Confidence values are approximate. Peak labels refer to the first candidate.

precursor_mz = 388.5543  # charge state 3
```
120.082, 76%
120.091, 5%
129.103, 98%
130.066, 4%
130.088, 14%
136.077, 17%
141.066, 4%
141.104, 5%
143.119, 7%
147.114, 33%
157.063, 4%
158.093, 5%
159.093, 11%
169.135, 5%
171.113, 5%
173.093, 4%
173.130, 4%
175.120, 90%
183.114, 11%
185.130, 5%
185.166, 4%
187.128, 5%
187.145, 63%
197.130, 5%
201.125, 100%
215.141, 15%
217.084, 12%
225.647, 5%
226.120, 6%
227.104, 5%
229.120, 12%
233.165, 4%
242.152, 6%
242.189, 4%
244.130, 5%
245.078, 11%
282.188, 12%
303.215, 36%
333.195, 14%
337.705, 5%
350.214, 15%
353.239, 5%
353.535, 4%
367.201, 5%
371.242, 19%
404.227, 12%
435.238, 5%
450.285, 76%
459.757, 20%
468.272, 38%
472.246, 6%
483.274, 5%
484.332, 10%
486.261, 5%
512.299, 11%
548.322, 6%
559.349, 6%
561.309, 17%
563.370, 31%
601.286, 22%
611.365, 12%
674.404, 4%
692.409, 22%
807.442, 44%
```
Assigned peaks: {"201.13": "a2", "175.12": "y1", "450.29": "y3", "120.08": "imm. F", "807.44": "y6", "468.27": "y7^2", "303.22": "y2", "563.37": "y4", "601.29": "b5", "692.41": "y5", "459.76": "y7-17^2", "350.21": "y8^3", "282.19": "y4^2", "404.23": "y6^2", "229.12": "b2", "217.08": "internal-DE-28", "245.08": "internal-DE", "472.25": "b4", "158.09": "y1-17", "486.26": "internal-LKDE", "337.71": "y5-18^2", "225.65": "y3^2", "244.13": "internal-KD", "674.40": "y5-18", "242.19": "internal-LK"}
Best match: DLKDEIFKR (99%)
Elemental formula: C52H86N14O16
Monoisotopic mass: 1162.6346 Da
Precursor neutral mass: 1162.641 Da

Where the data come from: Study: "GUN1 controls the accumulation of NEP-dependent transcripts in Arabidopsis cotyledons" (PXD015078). Organism of origin: Arabidopsis thaliana. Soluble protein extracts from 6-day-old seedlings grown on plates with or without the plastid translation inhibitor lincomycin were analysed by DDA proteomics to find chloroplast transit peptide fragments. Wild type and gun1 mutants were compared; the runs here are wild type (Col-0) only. Conditions of this sample: strain: Col-0; genotype: wild type; material: seedlings (cotyledons); treatment: lincomycin; time: 6 days after sowing; extract: soluble protein fraction. Digestion protease: trypsin. MS/MS acquired on Q Exactive.